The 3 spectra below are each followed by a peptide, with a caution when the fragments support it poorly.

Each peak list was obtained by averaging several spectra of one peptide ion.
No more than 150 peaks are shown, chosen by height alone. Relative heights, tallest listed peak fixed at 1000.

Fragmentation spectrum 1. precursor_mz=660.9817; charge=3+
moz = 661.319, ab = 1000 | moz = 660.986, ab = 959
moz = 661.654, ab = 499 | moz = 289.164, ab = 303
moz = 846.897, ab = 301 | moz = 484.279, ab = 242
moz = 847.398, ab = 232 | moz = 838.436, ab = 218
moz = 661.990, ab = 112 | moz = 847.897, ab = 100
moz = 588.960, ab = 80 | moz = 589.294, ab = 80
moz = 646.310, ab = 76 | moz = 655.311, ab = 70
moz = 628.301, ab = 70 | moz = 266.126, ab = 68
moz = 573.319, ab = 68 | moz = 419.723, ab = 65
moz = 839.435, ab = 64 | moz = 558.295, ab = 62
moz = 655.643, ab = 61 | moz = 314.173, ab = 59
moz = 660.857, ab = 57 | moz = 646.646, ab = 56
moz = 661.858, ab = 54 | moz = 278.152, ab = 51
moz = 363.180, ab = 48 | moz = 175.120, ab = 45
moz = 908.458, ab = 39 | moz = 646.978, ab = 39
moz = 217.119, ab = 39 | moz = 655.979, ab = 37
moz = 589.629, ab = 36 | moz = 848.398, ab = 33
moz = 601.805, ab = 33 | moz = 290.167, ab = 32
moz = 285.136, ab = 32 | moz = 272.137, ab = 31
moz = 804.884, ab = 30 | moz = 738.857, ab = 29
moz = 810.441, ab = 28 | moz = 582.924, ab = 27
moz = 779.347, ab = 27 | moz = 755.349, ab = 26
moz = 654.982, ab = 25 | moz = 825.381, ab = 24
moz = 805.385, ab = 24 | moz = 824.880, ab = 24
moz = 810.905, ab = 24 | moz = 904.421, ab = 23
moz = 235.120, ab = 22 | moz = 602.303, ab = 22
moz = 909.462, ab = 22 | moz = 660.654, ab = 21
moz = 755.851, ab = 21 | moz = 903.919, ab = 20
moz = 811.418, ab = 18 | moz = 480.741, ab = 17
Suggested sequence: TDRVMNSRLEFNNDNR [0.90]
Matched intensity: 72%
Bond coverage: 7 of 15
Ions assigned:
- 661.319: parent+++ isotope
- 660.986: parent+++
- 661.654: parent+++ 2nd isotope
- 289.164: y2+
- 846.897: b14++
- 847.398: b14++ isotope
- 661.990: parent+++ 3rd isotope
- 847.897: b14++ 2nd isotope
- 588.960: y14+++
- 589.294: y14+++ isotope
- 655.311: parent-NH3+++
- 655.643: parent-NH3+++ isotope
- 175.120: y1+
- 655.979: parent-NH3+++ 2nd isotope
- 589.629: y14+++ 2nd isotope
- 848.398: b14++ 3rd isotope
- 601.805: b10++
- 290.167: y2+ isotope
- 272.137: y2-NH3+
- 804.884: y13++
- 779.347: y6+
- 755.349: y12++
- 654.982: parent-H2O+++
- 805.385: y13++ isotope
- 904.421: b15++ isotope
- 602.303: b10++ isotope
- 755.851: y12++ isotope
- 903.919: b15++
- 480.741: b8++

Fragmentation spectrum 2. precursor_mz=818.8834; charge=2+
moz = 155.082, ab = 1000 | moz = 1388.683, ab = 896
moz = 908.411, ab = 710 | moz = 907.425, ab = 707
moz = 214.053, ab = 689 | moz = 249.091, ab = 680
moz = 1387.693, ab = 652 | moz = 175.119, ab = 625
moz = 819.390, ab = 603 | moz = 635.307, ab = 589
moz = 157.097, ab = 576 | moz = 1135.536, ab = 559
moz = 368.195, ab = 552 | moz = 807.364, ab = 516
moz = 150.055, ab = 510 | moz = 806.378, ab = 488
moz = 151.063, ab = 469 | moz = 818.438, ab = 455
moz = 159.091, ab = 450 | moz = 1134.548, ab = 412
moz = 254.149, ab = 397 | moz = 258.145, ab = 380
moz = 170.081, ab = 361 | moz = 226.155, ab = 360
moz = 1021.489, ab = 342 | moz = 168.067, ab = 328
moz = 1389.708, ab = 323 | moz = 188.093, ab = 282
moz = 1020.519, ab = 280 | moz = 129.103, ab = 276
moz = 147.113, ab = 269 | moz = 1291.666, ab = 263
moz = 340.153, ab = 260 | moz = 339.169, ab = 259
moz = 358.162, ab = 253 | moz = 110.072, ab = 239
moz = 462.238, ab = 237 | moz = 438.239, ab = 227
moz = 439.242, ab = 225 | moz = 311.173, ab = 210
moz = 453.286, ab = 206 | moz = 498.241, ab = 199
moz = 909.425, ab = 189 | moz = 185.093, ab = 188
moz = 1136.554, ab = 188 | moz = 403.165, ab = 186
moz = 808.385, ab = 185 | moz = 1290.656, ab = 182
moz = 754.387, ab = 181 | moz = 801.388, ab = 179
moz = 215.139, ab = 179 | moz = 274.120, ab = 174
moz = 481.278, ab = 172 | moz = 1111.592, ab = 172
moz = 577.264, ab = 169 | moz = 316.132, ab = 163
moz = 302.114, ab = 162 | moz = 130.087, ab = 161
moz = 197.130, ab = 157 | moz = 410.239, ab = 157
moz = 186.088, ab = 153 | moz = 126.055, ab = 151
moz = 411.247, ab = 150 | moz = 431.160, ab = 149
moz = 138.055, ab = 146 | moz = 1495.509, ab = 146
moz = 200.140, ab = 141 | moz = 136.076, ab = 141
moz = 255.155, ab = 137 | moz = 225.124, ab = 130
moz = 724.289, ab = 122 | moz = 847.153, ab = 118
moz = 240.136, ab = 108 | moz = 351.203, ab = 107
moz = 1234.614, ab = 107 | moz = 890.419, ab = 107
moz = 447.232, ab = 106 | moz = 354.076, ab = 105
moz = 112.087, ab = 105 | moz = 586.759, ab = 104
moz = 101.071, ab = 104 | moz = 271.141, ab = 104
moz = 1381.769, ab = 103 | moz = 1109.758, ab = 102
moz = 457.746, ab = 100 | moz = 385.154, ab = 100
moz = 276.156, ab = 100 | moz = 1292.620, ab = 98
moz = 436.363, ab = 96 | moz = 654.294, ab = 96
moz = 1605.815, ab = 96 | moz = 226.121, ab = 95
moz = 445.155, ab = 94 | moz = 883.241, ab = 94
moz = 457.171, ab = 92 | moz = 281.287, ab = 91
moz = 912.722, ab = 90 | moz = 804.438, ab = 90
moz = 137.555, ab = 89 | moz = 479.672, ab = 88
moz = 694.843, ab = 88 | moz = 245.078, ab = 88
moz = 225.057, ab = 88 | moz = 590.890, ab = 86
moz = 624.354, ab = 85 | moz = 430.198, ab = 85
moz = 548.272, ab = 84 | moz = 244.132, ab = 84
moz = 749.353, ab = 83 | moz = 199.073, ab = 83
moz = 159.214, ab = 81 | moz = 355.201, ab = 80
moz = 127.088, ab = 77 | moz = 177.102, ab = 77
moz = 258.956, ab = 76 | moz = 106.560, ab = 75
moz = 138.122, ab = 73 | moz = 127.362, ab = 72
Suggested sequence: TM[+15.9949]PGVNLTGN[+0.9840]STSGQR [0.75]; else TM[+15.9949]PGVN[+0.9840]LTGNSTSGQR [0.20]
Ions assigned, taking the likeliest candidate:
- 1388.683: y14+
- 908.411: y9+
- 249.091: b2+
- 175.119: y1+
- 635.307: y6+
- 1135.536: y11+
- 368.195: int PGVN
- 807.364: y8+
- 254.149: int PGV
- 1021.489: y10+
- 1389.708: y14+ isotope
- 339.169: b4-CH4SO+
- 438.239: b5-CH4SO+
- 909.425: y9+ isotope
- 185.093: b2-CH4SO+
- 1136.554: y11+ isotope
- 403.165: b4+
- 481.278: int PGVNL
- 302.114: int M[+15.9949]PG
- 255.155: int PGV isotope
- 1234.614: y12+
- 447.232: y4+
- 112.087: imm(R-NH3)
- 101.071: imm(Q)
- 271.141: int GVN
- 385.154: b4-H2O+
- 694.843: y14++
- 430.198: y4-NH3+
- 548.272: y5+

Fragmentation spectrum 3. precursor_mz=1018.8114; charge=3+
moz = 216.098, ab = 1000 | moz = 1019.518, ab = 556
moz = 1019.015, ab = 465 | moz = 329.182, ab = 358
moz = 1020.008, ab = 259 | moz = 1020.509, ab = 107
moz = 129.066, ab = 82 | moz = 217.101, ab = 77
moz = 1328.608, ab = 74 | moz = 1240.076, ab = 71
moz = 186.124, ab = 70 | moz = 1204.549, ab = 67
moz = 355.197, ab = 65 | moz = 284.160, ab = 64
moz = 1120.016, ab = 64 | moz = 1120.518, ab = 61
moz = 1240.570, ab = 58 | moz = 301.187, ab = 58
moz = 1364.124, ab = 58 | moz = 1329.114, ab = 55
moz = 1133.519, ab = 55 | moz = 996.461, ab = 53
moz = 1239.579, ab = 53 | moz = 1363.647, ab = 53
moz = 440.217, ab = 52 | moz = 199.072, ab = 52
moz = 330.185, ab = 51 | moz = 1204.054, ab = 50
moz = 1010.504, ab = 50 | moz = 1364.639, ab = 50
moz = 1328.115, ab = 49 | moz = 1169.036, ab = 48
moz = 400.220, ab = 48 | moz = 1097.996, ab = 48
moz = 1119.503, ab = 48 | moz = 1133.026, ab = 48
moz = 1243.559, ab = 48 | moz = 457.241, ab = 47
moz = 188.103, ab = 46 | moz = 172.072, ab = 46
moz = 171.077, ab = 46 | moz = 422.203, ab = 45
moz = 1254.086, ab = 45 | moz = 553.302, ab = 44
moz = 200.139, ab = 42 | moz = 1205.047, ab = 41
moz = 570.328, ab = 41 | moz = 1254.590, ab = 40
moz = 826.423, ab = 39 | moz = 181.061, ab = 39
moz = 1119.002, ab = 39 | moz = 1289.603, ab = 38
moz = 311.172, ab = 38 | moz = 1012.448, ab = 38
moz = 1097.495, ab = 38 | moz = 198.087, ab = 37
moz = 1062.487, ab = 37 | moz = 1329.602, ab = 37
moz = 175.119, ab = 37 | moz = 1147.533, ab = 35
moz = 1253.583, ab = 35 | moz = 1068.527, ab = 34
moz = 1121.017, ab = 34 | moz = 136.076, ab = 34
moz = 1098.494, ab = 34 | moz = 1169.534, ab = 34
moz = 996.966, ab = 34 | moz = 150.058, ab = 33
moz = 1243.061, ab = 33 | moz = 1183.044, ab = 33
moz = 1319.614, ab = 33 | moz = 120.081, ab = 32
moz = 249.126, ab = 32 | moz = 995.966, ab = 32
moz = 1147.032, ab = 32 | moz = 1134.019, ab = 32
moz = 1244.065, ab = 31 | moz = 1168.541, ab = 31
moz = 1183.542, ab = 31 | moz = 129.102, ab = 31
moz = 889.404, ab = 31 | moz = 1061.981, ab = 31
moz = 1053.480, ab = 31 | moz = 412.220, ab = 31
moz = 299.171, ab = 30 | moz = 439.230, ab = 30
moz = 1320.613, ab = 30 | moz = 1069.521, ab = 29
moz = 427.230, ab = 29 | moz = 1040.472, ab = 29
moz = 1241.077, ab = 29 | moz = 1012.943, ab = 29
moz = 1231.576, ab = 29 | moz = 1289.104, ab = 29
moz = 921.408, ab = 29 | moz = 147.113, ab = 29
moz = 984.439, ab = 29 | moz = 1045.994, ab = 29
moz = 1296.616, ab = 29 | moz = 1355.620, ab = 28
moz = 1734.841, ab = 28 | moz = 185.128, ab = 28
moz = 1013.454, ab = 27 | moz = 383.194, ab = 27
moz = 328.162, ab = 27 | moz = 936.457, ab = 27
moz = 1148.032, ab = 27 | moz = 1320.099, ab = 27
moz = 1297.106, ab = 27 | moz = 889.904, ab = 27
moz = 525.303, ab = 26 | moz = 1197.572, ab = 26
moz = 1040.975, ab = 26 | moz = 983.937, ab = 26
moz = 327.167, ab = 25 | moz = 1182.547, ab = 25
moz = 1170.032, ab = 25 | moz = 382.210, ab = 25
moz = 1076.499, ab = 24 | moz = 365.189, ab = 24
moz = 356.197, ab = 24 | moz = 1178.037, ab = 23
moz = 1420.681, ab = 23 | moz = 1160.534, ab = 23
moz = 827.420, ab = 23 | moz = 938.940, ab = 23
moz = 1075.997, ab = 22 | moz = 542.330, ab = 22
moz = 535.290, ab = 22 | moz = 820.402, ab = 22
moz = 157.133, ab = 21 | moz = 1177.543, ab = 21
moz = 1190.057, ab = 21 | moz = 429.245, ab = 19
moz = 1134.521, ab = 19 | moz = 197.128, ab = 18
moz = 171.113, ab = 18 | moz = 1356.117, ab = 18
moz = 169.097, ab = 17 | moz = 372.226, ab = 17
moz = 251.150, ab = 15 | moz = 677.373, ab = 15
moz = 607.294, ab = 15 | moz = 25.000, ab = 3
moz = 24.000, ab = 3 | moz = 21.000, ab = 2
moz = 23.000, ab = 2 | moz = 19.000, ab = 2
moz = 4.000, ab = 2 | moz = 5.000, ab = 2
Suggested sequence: TNLAGLMDGYFHHEASIEGGQHLNVNVM [0.90]
Matched intensity: 44%
Bond coverage: 13 of 27
Ions assigned:
- 216.098: b2+
- 329.182: b3+
- 129.066: int AG
- 217.101: b2+ isotope
- 1328.608: y24++ isotope
- 301.187: a3+
- 1329.114: y24++ 2nd isotope
- 1363.647: y25++
- 440.217: b5-NH3+
- 199.072: b2-NH3+
- 330.185: b3+ isotope
- 1328.115: y24++
- 1169.036: y21-H2O++ isotope
- 400.220: b4+
- 1243.559: y22++ isotope
- 457.241: b5+
- 188.103: a2+
- 553.302: b6-NH3+
- 570.328: b6+
- 826.423: y7+
- 311.172: b3-H2O+
- 198.087: b2-H2O+
- 1329.602: y24++ 3rd isotope
- 1068.527: y10+
- 136.076: imm(Y)
- 1169.534: y21-H2O++ 2nd isotope
- 150.058: y1+
- 1243.061: y22++
- 1319.614: y24-NH3++
- 120.081: imm(F)
- 249.126: y2+
- 1244.065: y22++ 2nd isotope
- 1168.541: y21-H2O++
- 299.171: int NLA
- 439.230: b5-H2O+
- 1320.613: y24-NH3++ 2nd isotope
- 1069.521: y10+ isotope
- 427.230: int NVNV
- 1231.576: b23-NH3++
- 1734.841: y16+
- 185.128: int LA
- 383.194: b4-NH3+
- 328.162: int NVN
- 936.457: y17++
- 1320.099: y24-NH3++ isotope
- 1197.572: y11+
- 1170.032: y21-H2O++ 3rd isotope
- 382.210: b4-H2O+
- 365.189: int HLN
- 356.197: int NLAG
- 1178.037: y21++ isotope
- 827.420: y7+ isotope
- 542.330: a6+
- 157.133: int LA-CO
- 1177.543: y21++
- 429.245: a5+
- 171.113: int GL
- 372.226: a4+
- 251.150: int HL

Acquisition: The specimen is from Escherichia coli. Method used for fragmentation: HCD.